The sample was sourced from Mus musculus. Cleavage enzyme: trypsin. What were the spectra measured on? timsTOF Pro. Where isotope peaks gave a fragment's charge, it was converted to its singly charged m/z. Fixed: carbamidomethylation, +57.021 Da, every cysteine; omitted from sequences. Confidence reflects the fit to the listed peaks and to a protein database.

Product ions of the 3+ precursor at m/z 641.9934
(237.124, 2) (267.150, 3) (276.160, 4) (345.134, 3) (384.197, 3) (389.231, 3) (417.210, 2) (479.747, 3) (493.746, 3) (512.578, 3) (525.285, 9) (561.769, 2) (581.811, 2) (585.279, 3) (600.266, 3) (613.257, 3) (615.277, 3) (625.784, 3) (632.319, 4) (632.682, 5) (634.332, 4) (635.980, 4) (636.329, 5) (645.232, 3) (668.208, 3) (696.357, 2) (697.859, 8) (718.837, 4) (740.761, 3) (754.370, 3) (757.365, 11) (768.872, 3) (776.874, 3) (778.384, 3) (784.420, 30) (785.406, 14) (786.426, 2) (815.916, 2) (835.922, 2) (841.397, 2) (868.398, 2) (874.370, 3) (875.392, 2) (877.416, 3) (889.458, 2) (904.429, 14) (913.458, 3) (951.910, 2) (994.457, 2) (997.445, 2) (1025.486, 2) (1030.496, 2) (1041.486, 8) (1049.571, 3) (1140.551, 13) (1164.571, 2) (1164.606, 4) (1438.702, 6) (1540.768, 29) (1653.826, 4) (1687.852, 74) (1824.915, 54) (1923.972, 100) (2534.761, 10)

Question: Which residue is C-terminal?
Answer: K (lysine).

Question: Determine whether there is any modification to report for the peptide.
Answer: No, nothing to report.

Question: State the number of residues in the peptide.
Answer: It contains 16 residues.

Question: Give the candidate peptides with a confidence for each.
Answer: VHFFTQDHKPSNPLEK [confident, 99%]

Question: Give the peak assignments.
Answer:
- precursor, 1923.97
- y14, 1687.85
- y15, 1824.92
- y7, 784.42
- y13, 1540.77
- y15-NH3++, 904.43
- b9, 1140.55
- y9++, 525.29
- b12, 1438.70
- precursor-NH3+++, 636.33
- y10, 1164.61
- b5, 632.32
- precursor-H2O+++, 635.98
- y2, 276.16
- b3, 384.20
- y9, 1049.57
- b7, 875.39
- b9-H2O++, 561.77
- y14-NH3++, 835.92
- b8-H2O, 994.46
- b14-H2O++, 815.92

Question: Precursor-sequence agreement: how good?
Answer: Calc. m/z 641.9952, error -2.9 ppm.

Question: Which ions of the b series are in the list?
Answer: b3, b5, b7, b9 and b12.